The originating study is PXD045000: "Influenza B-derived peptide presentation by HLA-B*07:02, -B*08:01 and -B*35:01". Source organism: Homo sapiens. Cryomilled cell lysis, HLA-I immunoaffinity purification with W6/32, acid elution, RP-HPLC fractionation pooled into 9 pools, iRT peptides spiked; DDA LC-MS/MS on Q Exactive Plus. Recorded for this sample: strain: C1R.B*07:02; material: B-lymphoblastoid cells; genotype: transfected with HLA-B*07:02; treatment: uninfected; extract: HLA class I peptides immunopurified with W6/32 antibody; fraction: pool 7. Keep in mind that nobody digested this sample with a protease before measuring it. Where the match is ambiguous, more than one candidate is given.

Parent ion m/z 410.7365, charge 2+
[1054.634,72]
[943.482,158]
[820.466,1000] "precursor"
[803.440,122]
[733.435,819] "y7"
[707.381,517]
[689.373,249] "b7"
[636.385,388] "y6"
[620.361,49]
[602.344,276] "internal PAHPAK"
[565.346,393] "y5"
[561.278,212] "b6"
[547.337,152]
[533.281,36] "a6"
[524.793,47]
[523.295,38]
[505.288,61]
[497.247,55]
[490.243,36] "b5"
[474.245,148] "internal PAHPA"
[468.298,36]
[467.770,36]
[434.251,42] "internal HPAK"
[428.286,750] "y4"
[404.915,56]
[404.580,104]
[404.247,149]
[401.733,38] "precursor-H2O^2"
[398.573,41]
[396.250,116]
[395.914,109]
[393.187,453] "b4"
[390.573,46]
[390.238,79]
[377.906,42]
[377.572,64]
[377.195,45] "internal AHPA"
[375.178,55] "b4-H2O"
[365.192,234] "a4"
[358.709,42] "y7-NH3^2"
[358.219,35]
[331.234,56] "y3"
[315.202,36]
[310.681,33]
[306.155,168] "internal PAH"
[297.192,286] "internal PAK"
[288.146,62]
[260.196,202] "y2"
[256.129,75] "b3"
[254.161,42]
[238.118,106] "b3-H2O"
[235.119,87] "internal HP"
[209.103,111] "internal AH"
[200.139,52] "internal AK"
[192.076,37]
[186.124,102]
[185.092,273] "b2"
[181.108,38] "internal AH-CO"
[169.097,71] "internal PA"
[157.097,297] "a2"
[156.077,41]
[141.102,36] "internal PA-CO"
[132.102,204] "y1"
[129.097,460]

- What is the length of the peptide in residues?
  Peptide length = 8 residues.

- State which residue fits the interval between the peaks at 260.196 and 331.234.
  With a residue mass of 71.037, alanine (A) matches the gap of 71.038.

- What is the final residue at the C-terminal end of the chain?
  L/I, leucine or isoleucine.

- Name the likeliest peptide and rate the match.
  SPAHPAKL, 0.99